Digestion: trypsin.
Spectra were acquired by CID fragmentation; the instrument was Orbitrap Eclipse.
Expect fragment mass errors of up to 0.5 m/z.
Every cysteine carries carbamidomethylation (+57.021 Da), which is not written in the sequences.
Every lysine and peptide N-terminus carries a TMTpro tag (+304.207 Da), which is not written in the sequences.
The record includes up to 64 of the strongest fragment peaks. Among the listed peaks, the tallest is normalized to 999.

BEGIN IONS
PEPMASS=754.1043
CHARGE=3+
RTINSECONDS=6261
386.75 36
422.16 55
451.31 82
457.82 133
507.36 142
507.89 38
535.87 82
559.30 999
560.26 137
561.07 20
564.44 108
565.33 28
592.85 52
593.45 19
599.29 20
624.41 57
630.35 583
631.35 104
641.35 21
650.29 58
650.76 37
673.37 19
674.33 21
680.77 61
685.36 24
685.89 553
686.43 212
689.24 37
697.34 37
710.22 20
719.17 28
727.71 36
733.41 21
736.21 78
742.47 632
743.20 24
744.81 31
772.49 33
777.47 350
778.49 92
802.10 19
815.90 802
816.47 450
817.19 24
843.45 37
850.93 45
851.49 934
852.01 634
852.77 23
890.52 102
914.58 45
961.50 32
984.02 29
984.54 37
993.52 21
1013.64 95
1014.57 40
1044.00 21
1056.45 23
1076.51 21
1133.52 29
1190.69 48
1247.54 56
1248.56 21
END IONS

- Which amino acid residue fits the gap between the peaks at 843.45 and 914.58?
  The gap is 71.13, which matches alanine (A), residue mass 71.04.

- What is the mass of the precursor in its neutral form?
  A neutral mass of 2259.291 Da follows from (m/z − 1.00728) × 3.

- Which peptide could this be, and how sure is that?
  * LLAAVAAVGGGDALFAPSVTR - 99%

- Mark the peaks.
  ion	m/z
b7 2+	457.82
b8 2+	507.36
b9 2+	535.87
y5	559.30
y5 13C	560.26
b10 2+	564.44
b11 2+	592.85
y13 2+	624.41
y6	630.35
y6 13C	631.35
b4	673.37
b13 2+	685.89
b14 2+	742.47
y16 2+	744.81
b5	772.49
y7	777.47
y7 13C	778.49
b15 2+	815.90
b6	843.45
b16 2+	851.49
y8	890.52
b7	914.58
y9	961.50
b8	1013.64
b8 13C	1014.57
y10	1076.51
y11	1133.52
y12	1190.69
y13	1247.54
y13 13C	1248.56